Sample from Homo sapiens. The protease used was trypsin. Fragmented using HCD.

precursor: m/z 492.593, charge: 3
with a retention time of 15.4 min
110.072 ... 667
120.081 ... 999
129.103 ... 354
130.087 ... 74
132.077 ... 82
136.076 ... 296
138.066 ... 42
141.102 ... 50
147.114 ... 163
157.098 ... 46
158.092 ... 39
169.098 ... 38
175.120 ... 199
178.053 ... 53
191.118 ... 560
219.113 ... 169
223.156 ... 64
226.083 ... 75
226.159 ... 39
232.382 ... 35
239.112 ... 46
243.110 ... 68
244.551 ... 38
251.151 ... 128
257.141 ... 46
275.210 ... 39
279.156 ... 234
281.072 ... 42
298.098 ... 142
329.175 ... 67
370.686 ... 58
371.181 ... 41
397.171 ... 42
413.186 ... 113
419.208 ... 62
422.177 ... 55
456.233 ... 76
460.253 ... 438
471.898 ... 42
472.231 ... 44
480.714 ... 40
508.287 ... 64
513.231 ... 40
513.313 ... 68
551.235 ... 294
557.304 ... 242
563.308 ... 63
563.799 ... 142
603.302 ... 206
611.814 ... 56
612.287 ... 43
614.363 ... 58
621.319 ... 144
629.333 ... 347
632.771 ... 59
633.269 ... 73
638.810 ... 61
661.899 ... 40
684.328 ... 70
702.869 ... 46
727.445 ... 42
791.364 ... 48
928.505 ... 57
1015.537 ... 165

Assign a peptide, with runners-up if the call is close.
1. AFNQSSNLTTHKK	0.99

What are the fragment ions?
F immonium: 120.08
H immonium: 110.07
a2: 191.12
y1-H2O: 129.10
y11^2+: 629.33
b2: 219.11
y9: 1015.54
y1: 147.11
y10-NH3^2+: 563.80
y1-NH3: 130.09
internal NQ: 243.11
y4: 513.31
y9^2+: 508.29
y10-H2O^2+: 563.31
y5: 614.36
y8: 928.51
internal TH: 239.11
y12^2+: 702.87
y6: 727.45
y2: 275.21

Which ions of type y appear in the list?
y1, y2, y4, y5, y6, y8, y9, y11 and y12.

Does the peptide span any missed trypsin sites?
The chain stayed uncut after K12, which makes 1.

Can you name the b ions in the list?
b2.

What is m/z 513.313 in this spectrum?
The ion observed at m/z 513.313 is y4. It represents the last 4 residues (THKK), charge 1+.